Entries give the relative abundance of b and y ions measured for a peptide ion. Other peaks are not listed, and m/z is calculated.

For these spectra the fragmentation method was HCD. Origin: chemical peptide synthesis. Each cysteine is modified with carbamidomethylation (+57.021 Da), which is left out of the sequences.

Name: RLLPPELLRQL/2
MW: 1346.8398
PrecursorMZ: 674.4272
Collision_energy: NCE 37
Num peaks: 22
132.102 6 y1
260.160 5 y2
270.192 15 b2
353.716 4 b6 2+
383.277 46 b3
416.262 4 y3
434.766 8 y7 2+
480.329 4 b4
483.293 30 y8 2+
529.346 7 y4
544.851 50 b9 2+
608.880 9 b10 2+
642.430 24 y5
706.425 68 b6
771.472 3 y6
819.509 43 b7
868.525 25 y7
932.593 22 b8
965.578 100 y8
1078.662 31 y9
1088.694 3 b9
1191.746 25 y10

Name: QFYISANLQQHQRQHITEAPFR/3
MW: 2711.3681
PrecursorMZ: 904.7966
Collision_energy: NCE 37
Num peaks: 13
175.119 54 y1
276.134 49 b2
419.240 24 y3
439.198 52 b3
490.277 42 y4
720.367 27 y6
833.452 18 y7
1002.020 17 y16 2+
1037.538 20 y17 2+
1081.054 100 y18 2+
1098.569 16 y9
1137.596 29 y19 2+
1219.128 26 y20 2+

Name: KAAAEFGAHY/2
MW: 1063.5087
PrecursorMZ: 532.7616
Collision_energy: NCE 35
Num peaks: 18
182.081 25 y1
200.139 16 b2
271.176 9 b3
319.140 100 y2
338.177 1 b7 2+
342.214 7 b4
390.177 14 y3
442.225 20 b9 2+
447.199 22 y4
471.256 5 b5
594.267 26 y5
675.346 8 b7
723.310 14 y6
746.383 39 b8
794.347 20 y7
865.384 45 y8
883.442 2 b9
936.421 40 y9

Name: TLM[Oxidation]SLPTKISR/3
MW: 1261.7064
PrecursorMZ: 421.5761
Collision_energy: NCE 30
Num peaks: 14
175.119 11 y1
215.139 27 b2
262.151 7 y2
351.219 60 y6 2+
375.235 17 y3
407.761 11 y7 2+
451.277 19 y8 2+
503.330 8 y4
524.795 62 y9 2+
581.337 12 y10 2+
604.378 12 y5
701.430 100 y6
814.515 6 y7
901.547 11 y8

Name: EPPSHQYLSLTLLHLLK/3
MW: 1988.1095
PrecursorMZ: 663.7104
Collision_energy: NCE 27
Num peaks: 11
147.113 24 y1
227.103 14 b2
419.281 35 y7 2+
510.340 28 y4
623.424 40 y5
736.508 32 y6
837.556 100 y7
882.014 35 y15 2+
950.640 19 y8
1037.672 25 y9
1039.484 16 b9

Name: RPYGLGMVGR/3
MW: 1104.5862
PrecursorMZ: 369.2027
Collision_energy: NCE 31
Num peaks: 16
166.108 1 y3 2+
175.119 57 y1
231.628 2 y4 2+
232.140 41 y2
254.161 12 b2
294.169 2 b5 2+
331.209 82 y3
417.224 9 b3
462.249 19 y4
474.246 100 b4
475.250 66 y9 2+
519.271 74 y5
587.330 10 b5
632.355 2 y6
644.352 41 b6
775.392 5 b7

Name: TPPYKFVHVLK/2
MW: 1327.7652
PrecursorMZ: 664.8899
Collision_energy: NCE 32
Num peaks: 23
147.113 70 y1
199.108 52 b2
260.197 38 y2
296.160 8 b3
359.265 12 y3
459.224 3 b4
485.761 8 b8 2+
496.324 19 y4
517.313 4 y8 2+
535.295 30 b9 2+
565.840 46 y9 2+
587.319 3 b5
591.837 7 b10 2+
595.393 9 y5
614.366 100 y10 2+
742.461 21 y6
833.456 2 b7
870.556 19 y7
970.515 9 b8
1033.619 16 y8
1069.583 12 b9
1130.672 90 y9
1182.667 3 b10

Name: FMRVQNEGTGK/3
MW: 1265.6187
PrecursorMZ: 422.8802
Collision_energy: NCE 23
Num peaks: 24
147.113 2 y1
204.134 6 y2
218.112 3 b3 2+
267.646 2 b4 2+
279.116 4 b2
303.148 1 y6 2+
305.182 4 y3
331.676 11 b5 2+
362.203 36 y4
367.177 1 y7 2+
388.697 8 b6 2+
416.712 1 y8 2+
435.217 5 b3
453.219 8 b7 2+
481.729 1 b8 2+
491.246 13 y5
494.762 71 y9 2+
534.286 5 b4
560.282 100 y10 2+
605.289 20 y6
662.344 10 b5
733.348 2 y7
776.387 6 b6
832.416 1 y8

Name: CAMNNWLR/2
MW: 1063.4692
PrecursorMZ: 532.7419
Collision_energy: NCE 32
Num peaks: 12
175.119 22 y1
232.075 46 b2
288.203 12 y2
363.116 16 b3
417.208 1 y6 2+
474.282 13 y3
477.158 1 b4
588.325 21 y4
591.201 1 b5
702.368 54 y5
833.409 100 y6
904.446 26 y7